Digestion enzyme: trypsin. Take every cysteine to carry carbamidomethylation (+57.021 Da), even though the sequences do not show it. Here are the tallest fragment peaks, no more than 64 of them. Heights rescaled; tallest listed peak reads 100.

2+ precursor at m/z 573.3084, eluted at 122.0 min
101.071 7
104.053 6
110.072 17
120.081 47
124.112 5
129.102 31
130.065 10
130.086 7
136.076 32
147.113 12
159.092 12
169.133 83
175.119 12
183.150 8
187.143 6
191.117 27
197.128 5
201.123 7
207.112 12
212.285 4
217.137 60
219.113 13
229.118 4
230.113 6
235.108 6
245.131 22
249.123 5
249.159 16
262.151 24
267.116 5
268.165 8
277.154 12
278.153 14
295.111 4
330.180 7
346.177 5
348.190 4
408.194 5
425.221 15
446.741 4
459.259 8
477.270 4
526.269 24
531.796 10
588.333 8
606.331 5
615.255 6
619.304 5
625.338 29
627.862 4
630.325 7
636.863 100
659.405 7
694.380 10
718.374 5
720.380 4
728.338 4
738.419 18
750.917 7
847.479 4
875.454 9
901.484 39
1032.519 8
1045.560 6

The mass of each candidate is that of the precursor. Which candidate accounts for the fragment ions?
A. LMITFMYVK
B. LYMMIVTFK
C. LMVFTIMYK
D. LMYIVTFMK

LMYIVTFMK, candidate D.

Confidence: firm
Peak identities: y1 at 147.113; y2 at 278.153; y3 at 425.221; y4 at 526.269; y5 at 625.338; y6 at 738.419; y7 at 901.484; y8 at 1032.519; b2 at 245.131; b3 at 408.194; y1-H2O at 129.102; y1-NH3 at 130.086; a2 at 217.137; int VTF-H2O at 330.180; int VTF at 348.190; int YIVT at 477.270; imm. M at 104.053; imm. F at 120.081; imm. Y at 136.076
Probably mixed in: SFHNELLTQLEQKVELDSR (4+), giving y1 at 175.119; b2 at 235.108; y2 at 262.151; b5 at 615.255; y5 at 619.304; y6 at 718.374; b6 at 728.338